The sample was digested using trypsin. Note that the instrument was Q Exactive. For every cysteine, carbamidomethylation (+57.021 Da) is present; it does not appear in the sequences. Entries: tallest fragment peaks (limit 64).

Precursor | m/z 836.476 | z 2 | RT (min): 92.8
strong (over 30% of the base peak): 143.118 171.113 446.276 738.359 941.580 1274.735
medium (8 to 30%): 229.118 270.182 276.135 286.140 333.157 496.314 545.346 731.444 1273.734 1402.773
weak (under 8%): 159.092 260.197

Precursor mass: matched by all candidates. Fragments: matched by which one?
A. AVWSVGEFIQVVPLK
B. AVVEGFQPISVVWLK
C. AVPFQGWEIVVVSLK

Which one? B, AVVEGFQPISVVWLK.

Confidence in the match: 99%
Fragment ions: 143.118 a2, 159.092 imm W, 171.113 b2, 229.118 internal VE, 260.197 y2, 270.182 b3, 276.135 internal FQ, 286.140 internal VEG, 333.157 internal GFQ, 446.276 y3, 496.314 internal PISVV, 545.346 y4, 731.444 y6, 941.580 y8, 1273.734 y11, 1402.773 y12